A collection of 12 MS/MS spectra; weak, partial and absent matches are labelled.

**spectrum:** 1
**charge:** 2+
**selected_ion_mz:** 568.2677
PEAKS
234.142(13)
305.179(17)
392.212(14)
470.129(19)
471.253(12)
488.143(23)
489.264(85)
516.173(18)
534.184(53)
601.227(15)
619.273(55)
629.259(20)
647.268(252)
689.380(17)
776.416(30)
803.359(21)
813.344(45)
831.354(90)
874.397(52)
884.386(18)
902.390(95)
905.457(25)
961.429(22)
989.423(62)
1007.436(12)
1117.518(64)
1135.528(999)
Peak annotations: 234.142 -> y2+; 305.179 -> y3+; 392.212 -> y4+; 471.253 -> y5-H2O+; 489.264 -> y5+; 516.173 -> b5-H2O+; 534.184 -> b5+; 619.273 -> a6+; 629.259 -> b6-H2O+; 647.268 -> b6+; 689.380 -> y7+; 776.416 -> y8+; 803.359 -> a8+; 813.344 -> b8-H2O+; 831.354 -> b8+; 874.397 -> a9+; 884.386 -> b9-H2O+; 902.390 -> b9+; 905.457 -> y9+; 961.429 -> a10+; 989.423 -> b10+; 1135.528 -> precursor+
Best hit: M[Oxidation]T[Dehydrated]ESSLPSASK - highly likely, 85%
Elemental formula: C46H78N12O19S; Intensity explained: 94%; From protein: Myosin-11 (Myh11, O08638); Residues the ladder does not order: M1-T2

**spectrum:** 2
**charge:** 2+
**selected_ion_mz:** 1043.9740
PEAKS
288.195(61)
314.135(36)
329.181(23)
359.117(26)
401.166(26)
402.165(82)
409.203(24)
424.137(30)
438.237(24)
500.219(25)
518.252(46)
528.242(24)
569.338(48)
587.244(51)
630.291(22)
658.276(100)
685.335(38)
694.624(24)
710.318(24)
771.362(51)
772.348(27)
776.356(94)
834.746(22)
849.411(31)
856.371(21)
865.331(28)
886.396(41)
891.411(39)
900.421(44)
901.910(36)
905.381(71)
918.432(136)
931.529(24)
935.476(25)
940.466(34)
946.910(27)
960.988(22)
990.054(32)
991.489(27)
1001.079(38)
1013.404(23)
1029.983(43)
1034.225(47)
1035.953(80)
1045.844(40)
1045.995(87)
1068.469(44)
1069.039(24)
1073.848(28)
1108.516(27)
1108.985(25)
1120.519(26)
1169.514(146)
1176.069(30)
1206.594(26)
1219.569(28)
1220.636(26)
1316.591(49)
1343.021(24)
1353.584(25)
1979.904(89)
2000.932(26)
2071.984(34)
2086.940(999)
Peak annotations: 314.135 -> internal-PTD; 401.166 -> b4+; 518.252 -> y4+; 587.244 -> b5+; 658.276 -> b6+; 771.362 -> b7+; 776.356 -> y7+; 900.421 -> b8-H2O+; 905.381 -> y8+; 918.432 -> b8+; 1068.469 -> y9+; 1169.514 -> y10+; 1316.591 -> y11+; 2086.940 -> precursor+
Best hit: SPTDWALFTYEGNSN[Deamidated]DIR - highly likely, 85%; else SPTDWALFTYEGN[Deamidated]SNDIR - less likely, 10%
Same sequence; the site is what is uncertain.
Elemental formula: C92H131N23O33; Intensity explained: 53%; From protein: Drebrin-like protein (Dbnl, Q62418); Residues the ladder does not order: S1-D4, G12-S14, N15-R18

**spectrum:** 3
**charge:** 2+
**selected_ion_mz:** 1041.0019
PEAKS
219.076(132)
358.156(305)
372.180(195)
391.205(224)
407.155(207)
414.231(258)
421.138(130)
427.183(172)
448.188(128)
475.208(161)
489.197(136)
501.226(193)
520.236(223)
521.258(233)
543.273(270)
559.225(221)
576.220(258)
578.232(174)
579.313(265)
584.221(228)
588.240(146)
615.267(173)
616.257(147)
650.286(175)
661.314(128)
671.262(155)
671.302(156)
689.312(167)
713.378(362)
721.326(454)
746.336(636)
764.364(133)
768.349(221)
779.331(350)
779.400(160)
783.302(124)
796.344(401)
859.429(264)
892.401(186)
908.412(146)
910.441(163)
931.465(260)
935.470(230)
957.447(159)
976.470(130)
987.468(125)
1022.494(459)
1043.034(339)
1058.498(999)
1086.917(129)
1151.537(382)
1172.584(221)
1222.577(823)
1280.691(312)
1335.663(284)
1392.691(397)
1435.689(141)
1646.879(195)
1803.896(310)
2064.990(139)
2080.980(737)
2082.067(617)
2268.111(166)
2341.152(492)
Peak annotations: 219.076 -> b2+; 489.197 -> internal-MLED; 521.258 -> y5+; 671.302 -> b6-H2O+; 689.312 -> b6+; 721.326 -> y7+; 746.336 -> b7+; 859.429 -> b8+; 935.470 -> y9+; 1022.494 -> y10+; 1151.537 -> y11+; 1222.577 -> y12+; 1335.663 -> y13+; 1392.691 -> y14+; 2080.980 -> precursor+
Best hit: SMLEDLGIAESTIAEETSGK - highly likely, 90%
Elemental formula: C86H145N21O36S; Intensity explained: 32%; From protein: Fibrous sheath CABYR-binding protein (Fscb, A1EGX6); Residues the ladder does not order: S1-M2, L3-L6, T12-I13, A14-E15, E16-K20

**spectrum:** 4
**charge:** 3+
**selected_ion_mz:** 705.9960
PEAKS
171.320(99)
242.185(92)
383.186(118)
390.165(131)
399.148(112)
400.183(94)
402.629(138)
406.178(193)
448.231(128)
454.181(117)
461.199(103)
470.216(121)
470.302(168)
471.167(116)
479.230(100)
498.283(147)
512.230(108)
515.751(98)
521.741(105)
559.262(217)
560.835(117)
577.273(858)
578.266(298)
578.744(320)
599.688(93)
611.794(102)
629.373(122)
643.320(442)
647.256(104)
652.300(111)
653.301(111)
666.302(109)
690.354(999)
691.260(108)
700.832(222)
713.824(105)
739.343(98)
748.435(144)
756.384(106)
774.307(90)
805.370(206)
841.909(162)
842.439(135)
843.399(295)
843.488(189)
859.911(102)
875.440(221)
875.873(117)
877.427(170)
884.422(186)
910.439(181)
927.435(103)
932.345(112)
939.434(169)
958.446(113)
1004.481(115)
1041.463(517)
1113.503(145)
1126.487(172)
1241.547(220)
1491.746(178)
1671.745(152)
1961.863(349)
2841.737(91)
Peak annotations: 390.165 -> internal-PYE; 399.148 -> b4+; 448.231 -> y3+; 461.199 -> internal-PYEA; 512.230 -> b9-H2O++; 559.262 -> y4-H2O+; 577.273 -> y4+; 643.320 -> internal-PRPYE; 652.300 -> b6+; 690.354 -> y5+; 713.824 -> b13++; 875.440 -> y7+; 958.446 -> y16++; 1004.481 -> y8+; 1041.463 -> b9+; 1241.547 -> b11+
Best hit: EAT[Dehydrated]DPRPYEAENAIESWR - less likely, 30%; else EATDPRPYE[Dehydrated]AENAIESWR - less likely, 30%; else EATD[Dehydrated]PRPYEAENAIESWR - less likely, 25%
Same sequence; the site is what is uncertain.
From protein: F-actin-capping protein subunit alpha-2 (Capza2, P47754)

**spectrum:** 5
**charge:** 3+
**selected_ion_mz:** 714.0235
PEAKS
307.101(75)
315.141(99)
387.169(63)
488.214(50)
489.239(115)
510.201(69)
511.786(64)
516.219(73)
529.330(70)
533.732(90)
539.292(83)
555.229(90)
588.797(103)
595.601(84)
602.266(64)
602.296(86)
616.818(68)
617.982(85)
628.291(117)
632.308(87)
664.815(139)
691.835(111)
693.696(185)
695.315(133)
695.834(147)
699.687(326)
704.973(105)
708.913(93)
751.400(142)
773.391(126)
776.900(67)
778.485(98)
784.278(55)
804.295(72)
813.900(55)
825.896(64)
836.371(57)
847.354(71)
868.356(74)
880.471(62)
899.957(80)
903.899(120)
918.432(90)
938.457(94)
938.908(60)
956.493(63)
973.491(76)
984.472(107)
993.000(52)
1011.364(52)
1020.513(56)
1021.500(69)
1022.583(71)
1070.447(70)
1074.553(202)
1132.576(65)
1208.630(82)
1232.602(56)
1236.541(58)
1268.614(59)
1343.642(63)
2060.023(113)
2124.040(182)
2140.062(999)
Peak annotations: 539.292 -> b4-NH3+; 602.296 -> b11++; 691.835 -> y13++; 695.315 -> b13++; 751.400 -> y6+; 973.491 -> b9+; 1020.513 -> y9+; 1268.614 -> y11+
Best hit: KLQWMAGGTFT[Dehydrated]GEALQYTR - less likely, 30%

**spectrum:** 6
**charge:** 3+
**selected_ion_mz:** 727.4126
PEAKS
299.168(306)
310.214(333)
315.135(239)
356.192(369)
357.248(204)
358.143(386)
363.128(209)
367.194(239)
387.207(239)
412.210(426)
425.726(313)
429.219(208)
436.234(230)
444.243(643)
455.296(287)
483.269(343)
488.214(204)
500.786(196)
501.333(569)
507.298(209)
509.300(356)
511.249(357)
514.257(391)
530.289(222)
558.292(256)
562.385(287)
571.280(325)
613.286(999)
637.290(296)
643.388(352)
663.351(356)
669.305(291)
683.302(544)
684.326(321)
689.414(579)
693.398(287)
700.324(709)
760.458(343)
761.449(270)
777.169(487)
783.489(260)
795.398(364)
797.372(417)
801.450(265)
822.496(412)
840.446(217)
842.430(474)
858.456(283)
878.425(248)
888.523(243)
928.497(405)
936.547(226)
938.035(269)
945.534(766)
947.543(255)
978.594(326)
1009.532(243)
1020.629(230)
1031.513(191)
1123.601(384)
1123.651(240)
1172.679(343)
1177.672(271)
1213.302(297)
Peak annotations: 299.168 -> internal-AQV; 310.214 -> internal-PVL; 315.135 -> b3+; 501.333 -> y4+; 613.286 -> b6+; 683.302 -> b7-NH3+; 689.414 -> y6+; 700.324 -> b7+; 760.458 -> y7+; 797.372 -> b8+; 878.425 -> b9-H2O+; 888.523 -> y9+; 928.497 -> y10-NH3+; 945.534 -> y10+; 1009.532 -> b10+
Best hit: N[Deamidated]AQVAQSPVLLLGGAASTLLQK - more likely than not, 80%; else NAQ[Deamidated]VAQSPVLLLGGAASTLLQK - less likely, 5%
Same sequence; the site is what is uncertain.
From protein: 2-hydroxyacyl-CoA lyase 2 (Ilvbl, Q8BU33)

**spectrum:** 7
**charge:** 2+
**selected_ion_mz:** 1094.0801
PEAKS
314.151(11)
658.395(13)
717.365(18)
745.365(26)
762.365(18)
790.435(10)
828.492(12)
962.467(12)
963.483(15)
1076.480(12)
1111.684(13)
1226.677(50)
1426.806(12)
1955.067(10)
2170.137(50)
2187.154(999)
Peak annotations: 314.151 -> b3-H2O+; 658.395 -> y6+; 745.365 -> b6+; 790.435 -> y15++; 828.492 -> y8+; 1076.480 -> b9+; 1111.684 -> y11+; 1955.067 -> y18+; 2187.154 -> precursor+
Best hit: MTVYLHSEN[Deamidated]GILGLGPFPLK - highly likely, 85%
Elemental formula: C102H159N23O28S; Intensity explained: 86%; Residues the ladder does not order: M1-T2, V3-L5, S7-N9, G10-L12, G13-L14, G15-K20

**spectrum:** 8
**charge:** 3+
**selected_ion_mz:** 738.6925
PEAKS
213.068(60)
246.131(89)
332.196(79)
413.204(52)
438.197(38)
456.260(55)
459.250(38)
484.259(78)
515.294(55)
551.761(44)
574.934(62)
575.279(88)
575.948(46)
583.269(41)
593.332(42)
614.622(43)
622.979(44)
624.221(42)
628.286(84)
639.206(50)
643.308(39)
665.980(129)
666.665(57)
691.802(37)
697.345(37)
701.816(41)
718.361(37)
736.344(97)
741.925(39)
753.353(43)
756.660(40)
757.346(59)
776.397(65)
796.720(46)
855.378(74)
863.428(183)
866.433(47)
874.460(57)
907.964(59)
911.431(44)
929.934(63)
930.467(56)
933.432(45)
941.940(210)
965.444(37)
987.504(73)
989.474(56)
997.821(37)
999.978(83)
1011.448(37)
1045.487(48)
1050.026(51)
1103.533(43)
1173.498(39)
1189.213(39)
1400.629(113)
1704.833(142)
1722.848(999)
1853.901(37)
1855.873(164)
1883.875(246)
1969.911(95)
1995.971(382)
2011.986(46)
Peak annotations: 332.196 -> b3+; 484.259 -> internal-LC[Carbamidomethyl]PL; 515.294 -> y4+; 551.761 -> y10++; 691.802 -> y12-NH3++; 736.344 -> internal-PLIC[Carbamidomethyl]HN[Deamidated]; 930.467 -> y8+; 933.432 -> y16-NH3++; 941.940 -> y16++; 987.504 -> y9+; 989.474 -> y17-H2O++; 1704.833 -> y15-H2O+; 1722.848 -> y15+; 1995.971 -> y17+
Best hit: AFLC[Carbamidomethyl]PLIC[Carbamidomethyl]HN[Deamidated]GGVC[Carbamidomethyl]VKPDR - more likely than not, 65%

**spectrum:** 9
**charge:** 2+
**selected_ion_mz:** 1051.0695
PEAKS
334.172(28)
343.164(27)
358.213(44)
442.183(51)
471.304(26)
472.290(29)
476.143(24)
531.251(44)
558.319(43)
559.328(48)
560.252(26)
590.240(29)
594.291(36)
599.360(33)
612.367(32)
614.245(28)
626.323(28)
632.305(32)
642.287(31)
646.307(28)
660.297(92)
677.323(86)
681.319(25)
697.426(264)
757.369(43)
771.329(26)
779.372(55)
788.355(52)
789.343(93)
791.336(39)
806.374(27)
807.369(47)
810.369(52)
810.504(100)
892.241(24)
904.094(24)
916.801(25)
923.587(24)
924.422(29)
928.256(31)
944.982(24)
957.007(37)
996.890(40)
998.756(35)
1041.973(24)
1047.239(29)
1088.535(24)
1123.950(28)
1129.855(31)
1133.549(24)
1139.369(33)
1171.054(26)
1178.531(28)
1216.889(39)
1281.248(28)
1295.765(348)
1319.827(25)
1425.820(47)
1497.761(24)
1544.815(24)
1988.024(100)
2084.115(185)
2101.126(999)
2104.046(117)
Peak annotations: 358.213 -> b3+; 471.304 -> b4+; 558.319 -> b5+; 1133.549 -> y11+; 1988.024 -> y19+; 2101.126 -> precursor+
Best hit: IPFISPLLSAQSISTGN[Deamidated]QAR - less likely, 15%; else IPFISPLLSAQ[Deamidated]SISTGNQAR - less likely, 10%; else IPFISPLLSAQSISTGNQ[Deamidated]AR - less likely, 5%
Same sequence; the site is what is uncertain.

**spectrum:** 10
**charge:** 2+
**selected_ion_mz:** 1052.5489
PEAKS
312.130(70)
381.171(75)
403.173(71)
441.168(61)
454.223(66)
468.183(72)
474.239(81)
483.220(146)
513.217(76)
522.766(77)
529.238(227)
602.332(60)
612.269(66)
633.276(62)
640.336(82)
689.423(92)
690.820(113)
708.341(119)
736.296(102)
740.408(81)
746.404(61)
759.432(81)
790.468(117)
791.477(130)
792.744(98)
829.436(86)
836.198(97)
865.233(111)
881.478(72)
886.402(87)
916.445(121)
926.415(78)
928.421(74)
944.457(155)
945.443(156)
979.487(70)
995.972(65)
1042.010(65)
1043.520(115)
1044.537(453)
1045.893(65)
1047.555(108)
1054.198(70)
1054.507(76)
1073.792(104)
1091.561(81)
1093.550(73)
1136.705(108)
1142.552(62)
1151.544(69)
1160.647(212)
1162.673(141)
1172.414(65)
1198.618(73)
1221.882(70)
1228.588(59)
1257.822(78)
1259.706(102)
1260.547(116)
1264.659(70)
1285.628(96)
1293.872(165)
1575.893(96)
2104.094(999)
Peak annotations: 529.238 -> b4+; 612.269 -> b5-H2O+; 689.423 -> y6+; 790.468 -> y7+; 881.478 -> y15++; 944.457 -> b8+; 1047.555 -> y9+; 1160.647 -> y10+; 1259.706 -> y11+; 2104.094 -> precursor+
Best hit: VN[Deamidated]QWTTNVLEQTLSQLTK - more likely than not, 65%; else VNQ[Deamidated]WTTNVLEQTLSQLTK - less likely, 20%
Same sequence; the site is what is uncertain.

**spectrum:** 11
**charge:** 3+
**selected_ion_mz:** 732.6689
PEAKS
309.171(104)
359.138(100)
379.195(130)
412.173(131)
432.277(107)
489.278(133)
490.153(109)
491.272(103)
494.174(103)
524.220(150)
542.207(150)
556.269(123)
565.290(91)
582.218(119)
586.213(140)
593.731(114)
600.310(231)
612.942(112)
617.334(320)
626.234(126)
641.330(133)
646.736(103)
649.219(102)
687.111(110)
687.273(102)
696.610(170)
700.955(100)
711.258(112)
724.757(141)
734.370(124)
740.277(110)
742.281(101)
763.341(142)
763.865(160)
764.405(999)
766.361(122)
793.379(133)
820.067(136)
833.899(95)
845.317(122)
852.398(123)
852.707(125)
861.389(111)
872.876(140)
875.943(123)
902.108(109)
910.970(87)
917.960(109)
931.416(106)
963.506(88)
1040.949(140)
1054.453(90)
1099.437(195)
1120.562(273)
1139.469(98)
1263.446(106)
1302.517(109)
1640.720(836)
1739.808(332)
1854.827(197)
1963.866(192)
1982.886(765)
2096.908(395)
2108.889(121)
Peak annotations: 309.171 -> y5++; 489.278 -> y4+; 556.269 -> b5+; 600.310 -> y5-NH3+; 617.334 -> y5+; 763.341 -> y13++; 764.405 -> y6+; 861.389 -> y15-H2O++; 1099.437 -> b10+; 1640.720 -> y14+; 1739.808 -> y15+; 1982.886 -> y17+; 2096.908 -> y18+
Best hit: VNENVDGSFDYGIFQINSR + a sodium ion in place of a proton (+21.982 Da) (site open) - highly likely, 90%
From protein: Lysozyme-like protein 6 (Lyzl6, Q9DA11)

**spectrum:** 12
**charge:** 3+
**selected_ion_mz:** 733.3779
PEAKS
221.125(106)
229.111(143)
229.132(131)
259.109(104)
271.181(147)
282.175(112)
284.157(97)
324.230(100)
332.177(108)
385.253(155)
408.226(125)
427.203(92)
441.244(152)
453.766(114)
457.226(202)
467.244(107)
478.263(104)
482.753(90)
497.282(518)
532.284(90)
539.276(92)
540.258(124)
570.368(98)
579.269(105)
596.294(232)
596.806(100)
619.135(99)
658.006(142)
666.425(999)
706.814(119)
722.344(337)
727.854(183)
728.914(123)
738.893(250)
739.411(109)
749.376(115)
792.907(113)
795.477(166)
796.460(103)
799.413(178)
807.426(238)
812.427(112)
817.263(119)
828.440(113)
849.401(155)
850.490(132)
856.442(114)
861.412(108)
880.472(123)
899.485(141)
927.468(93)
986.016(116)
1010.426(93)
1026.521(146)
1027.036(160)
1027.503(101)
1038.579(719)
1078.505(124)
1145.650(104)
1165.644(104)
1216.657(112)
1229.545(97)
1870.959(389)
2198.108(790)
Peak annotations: 408.226 -> y3+; 457.226 -> b4+; 596.294 -> b10++; 722.344 -> b6+; 738.893 -> y12++; 807.426 -> y13++; 927.468 -> y15-NH3++; 1026.521 -> b17++; 1078.505 -> b9+; 1870.959 -> y15+; 2198.108 -> precursor+
Best hit: N[Deamidated]LVEQHIQDIVVHYTFNK - about even, 55%

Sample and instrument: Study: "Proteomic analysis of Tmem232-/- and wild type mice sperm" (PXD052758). Sample origin: Mus musculus. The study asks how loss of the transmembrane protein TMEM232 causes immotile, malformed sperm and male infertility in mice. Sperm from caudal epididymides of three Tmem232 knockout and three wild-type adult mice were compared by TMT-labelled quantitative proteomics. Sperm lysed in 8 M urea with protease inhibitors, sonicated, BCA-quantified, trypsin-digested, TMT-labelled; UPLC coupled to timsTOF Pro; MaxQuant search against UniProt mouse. Cleaved with trypsin. These spectra were measured on timsTOF Pro. Fragments with a clear isotope pattern were recalculated as singly charged ions.